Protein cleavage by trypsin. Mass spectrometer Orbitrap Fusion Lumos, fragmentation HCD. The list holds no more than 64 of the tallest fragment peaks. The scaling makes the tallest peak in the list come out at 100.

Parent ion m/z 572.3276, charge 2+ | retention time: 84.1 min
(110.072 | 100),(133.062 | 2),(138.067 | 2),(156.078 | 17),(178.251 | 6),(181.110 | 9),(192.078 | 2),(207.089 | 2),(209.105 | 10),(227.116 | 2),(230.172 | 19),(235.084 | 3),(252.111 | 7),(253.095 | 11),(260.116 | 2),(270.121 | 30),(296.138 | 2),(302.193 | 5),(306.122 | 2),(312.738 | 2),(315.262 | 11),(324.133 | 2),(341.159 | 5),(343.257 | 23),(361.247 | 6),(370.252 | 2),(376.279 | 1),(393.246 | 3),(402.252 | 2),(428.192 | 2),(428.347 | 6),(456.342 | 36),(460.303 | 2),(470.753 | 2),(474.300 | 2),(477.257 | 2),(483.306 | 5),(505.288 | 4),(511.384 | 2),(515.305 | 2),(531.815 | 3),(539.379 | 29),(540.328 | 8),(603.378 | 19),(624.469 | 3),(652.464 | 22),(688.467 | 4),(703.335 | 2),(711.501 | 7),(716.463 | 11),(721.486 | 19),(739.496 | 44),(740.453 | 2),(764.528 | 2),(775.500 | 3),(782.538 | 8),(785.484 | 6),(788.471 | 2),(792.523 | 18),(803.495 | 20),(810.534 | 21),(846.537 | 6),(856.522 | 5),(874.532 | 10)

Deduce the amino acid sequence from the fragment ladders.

The 2+ precursor ion, m/z 572.3276, has neutral mass 1142.641 Da.

For the y series, read from the C-terminus and start from water plus a proton (19.018):
y1 133.062: +114.044 = N
y2 270.121: +137.059 = H
y3 341.159: +71.038 = A
y4 428.192: +87.033 = S
From: last y ion; to: whole peptide (MH+); difference: 715.46 = a gap that may be E + K(+229.16), after taking off the terminal +229.16 (this step gives no order)

The b ions, taken from the N-terminus, build up from a proton (1.007):
b1 343.257: +342.250 = L/I with the terminal +229.16
b2 456.342: +113.085 = L/I
b3 603.378: +147.036 = M(+15.99)
b4 716.463: +113.085 = L/I
b5 803.495: +87.032 = S
b6 874.532: +71.037 = A
Delta mass, final b ion to full peptide (MH+ minus water): 251.11 = a gap that may be H + N (this step gives no order)

Match = (+229.16)-LLM(+15.99)LSAHN, mass (calc.) = 1142.632 Da. The masses do not tell L from I, so that choice is not read from the ladders.

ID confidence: firm, 99%
Matched peaks: 110.072 -> H immonium | 133.062 -> y1+ | 181.110 -> int(AH-CO) | 209.105 -> int(AH) | 230.172 -> cleaved tag | 252.111 -> y2-H2O+ | 253.095 -> y2-NH3+ | 270.121 -> y2+ | 296.138 -> int(SAH) | 315.262 -> a1+ | 324.133 -> y3-NH3+ | 341.159 -> y3+ | 343.257 -> b1+ | 428.192 -> y4+ | 428.347 -> a2+ | 456.342 -> b2+ | 539.379 -> b3-CH4SO+ | 540.328 -> precursor-CH4SO++ | 603.378 -> b3+ | 652.464 -> b4-CH4SO+ | 688.467 -> a4+ | 716.463 -> b4+ | 739.496 -> b5-CH4SO+ | 775.500 -> a5+ | 785.484 -> b5-H2O+ | 803.495 -> b5+ | 810.534 -> b6-CH4SO+ | 846.537 -> a6+ | 856.522 -> b6-H2O+ | 874.532 -> b6+